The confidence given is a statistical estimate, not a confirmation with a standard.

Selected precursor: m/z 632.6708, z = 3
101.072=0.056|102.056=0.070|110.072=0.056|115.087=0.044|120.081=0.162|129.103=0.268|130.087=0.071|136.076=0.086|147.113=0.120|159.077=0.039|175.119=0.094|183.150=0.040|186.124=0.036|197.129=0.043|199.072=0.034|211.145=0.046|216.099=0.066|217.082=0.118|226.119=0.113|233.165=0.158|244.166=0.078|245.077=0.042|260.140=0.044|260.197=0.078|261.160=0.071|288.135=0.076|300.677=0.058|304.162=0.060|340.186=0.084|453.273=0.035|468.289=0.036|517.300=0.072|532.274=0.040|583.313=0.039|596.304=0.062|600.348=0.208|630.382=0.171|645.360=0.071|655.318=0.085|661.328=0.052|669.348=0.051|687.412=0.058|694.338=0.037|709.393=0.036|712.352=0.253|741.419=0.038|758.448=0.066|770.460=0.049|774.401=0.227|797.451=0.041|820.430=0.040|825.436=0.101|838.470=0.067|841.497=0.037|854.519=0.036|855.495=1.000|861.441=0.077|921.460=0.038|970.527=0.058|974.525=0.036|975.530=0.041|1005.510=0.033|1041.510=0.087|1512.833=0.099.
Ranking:
1. DEKPLELTDPQLQELK: near certain
PTMs: none | Error: +0.9 ppm | Matched intensity: 57% | Bond coverage: 11 of 15 | Protein: Chaperone protein DNAJ, putative (Tb09.211.0330, Q38EC6) | Residues: 310-325 | Species: Trypanosoma brucei | Measured neutral mass: 1894.991 Da
Fragment annotation: 147.11 y1 | 260.20 y2 | 517.30 y4 | 630.38 y5 | 758.45 y6 | 855.50 y7 | 970.53 y8 | 245.08 b2 | 583.31 b5 | 712.35 b6 | 825.44 b7 | 1041.51 b9 | 129.10 y1-H2O | 130.09 y1-NH3 | 741.42 y6-NH3 | 838.47 y7-NH3 | 694.34 b6-H2O | 217.08 a2 | 183.15 int. PL-CO | 211.15 int. PL | 226.12 int. PQ | 340.19 int. PLE | 453.27 int. PLEL | 596.30 int. PQLQE | 669.35 int. PLELTD | 709.39 int. PQLQEL | 101.07 imm. Q | 102.06 imm. E

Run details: This one is from Trypanosoma brucei. The digest was prepared with trypsin. Mass spectrometer used: Q Exactive. The software merged each recognised isotope cluster into one peak at charge 1.